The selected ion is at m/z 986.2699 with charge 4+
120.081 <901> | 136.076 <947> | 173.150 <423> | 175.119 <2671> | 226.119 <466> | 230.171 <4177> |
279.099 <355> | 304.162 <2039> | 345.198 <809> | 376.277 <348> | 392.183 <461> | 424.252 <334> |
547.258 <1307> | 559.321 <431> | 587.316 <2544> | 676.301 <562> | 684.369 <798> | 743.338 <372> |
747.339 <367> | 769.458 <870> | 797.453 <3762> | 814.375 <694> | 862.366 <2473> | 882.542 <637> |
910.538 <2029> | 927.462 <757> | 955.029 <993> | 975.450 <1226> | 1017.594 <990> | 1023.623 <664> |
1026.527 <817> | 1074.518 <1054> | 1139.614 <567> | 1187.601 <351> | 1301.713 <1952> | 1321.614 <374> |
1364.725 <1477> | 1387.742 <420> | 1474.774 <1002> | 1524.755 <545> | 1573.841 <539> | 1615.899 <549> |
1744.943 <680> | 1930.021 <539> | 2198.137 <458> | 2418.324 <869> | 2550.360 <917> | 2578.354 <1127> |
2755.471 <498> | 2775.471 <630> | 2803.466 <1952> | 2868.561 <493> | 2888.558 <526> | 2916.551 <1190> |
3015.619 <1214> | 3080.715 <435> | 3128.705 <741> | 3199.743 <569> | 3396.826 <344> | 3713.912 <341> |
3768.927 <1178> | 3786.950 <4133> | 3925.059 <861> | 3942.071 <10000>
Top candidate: [+229.1629]-DSDEADLVLAK[+229.1629]EANMK[+229.1629]C[+57.0215]PQIVIAFYEER - 99%
Mods: a TMT 6/10/11-plex tag on the N-terminus, a TMT 6/10/11-plex tag on K11, a TMT 6/10/11-plex tag on K16 and carbamidomethylation on C17 | Chemical formula: C165[13C]12H284N39[15N]3O54S2 | Explained intensity: 64% | Bond coverage: 20 of 27 | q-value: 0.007 | Observed mass: 3941.050 Da | Order not fixed by the main ion series: S2-D3, A10-K11, A13-N14, M15-K16, P18-Q19, F24-E26
Ions assigned:
120.081 <901> [Imm-F] | 136.076 <947> [Imm-Y] | 173.150 <423> [n/a] | 175.119 <2671> [y1] | 226.119 <466> [int(PQ)] | 230.171 <4177> [intact tag] |
279.099 <355> [n/a] | 304.162 <2039> [y2] | 345.198 <809> [b1] | 376.277 <348> [n/a] | 392.183 <461> [n/a] | 424.252 <334> [n/a] |
547.258 <1307> [b3] | 559.321 <431> [n/a] | 587.316 <2544> [n/a] | 676.301 <562> [b4] | 684.369 <798> [n/a] | 743.338 <372> [y5] |
747.339 <367> [b5] | 769.458 <870> [n/a] | 797.453 <3762> [n/a] | 814.375 <694> [y6] | 862.366 <2473> [b6] | 882.542 <637> [n/a] |
910.538 <2029> [n/a] | 927.462 <757> [y7] | 955.029 <993> [n/a] | 975.450 <1226> [b7] | 1017.594 <990> [n/a] | 1023.623 <664> [n/a] |
1026.527 <817> [y8] | 1074.518 <1054> [b8] | 1139.614 <567> [y9] | 1187.601 <351> [b9] | 1301.713 <1952> [n/a] | 1321.614 <374> [n/a] |
1364.725 <1477> [y11] | 1387.742 <420> [n/a] | 1474.774 <1002> [n/a] | 1524.755 <545> [y12] | 1573.841 <539> [n/a] | 1615.899 <549> [b11] |
1744.943 <680> [b12] | 1930.021 <539> [b14] | 2198.137 <458> [y16] | 2418.324 <869> [b16] | 2550.360 <917> [a17] | 2578.354 <1127> [b17] |
2755.471 <498> [y19] | 2775.471 <630> [a19] | 2803.466 <1952> [b19] | 2868.561 <493> [y20] | 2888.558 <526> [a20] | 2916.551 <1190> [b20] |
3015.619 <1214> [b21] | 3080.715 <435> [y22] | 3128.705 <741> [b22] | 3199.743 <569> [b23] | 3396.826 <344> [n/a] | 3713.912 <341> [n/a] |
3768.927 <1178> [n/a] | 3786.950 <4133> [n/a] | 3925.059 <861> [n/a] | 3942.071 <10000> [precursor]

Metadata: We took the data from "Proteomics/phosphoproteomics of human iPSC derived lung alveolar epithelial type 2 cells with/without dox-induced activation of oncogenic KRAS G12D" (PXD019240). Sample organism: Homo sapiens. Experimental condition: strain: iPSC line with NKX2-1 GFP and SFTPC tdTomato reporters; material: iPSC-derived alveolar epithelial type 2 cells; genotype: doxycycline-inducible KRAS G12D in AAVS1; extract: whole proteome; tmt mix: doxycycline vs vehicle. Digestion was done with trypsin. What were the spectra measured on? Q Exactive HF-X. Charge deconvolution was applied to those fragments whose charge was readable.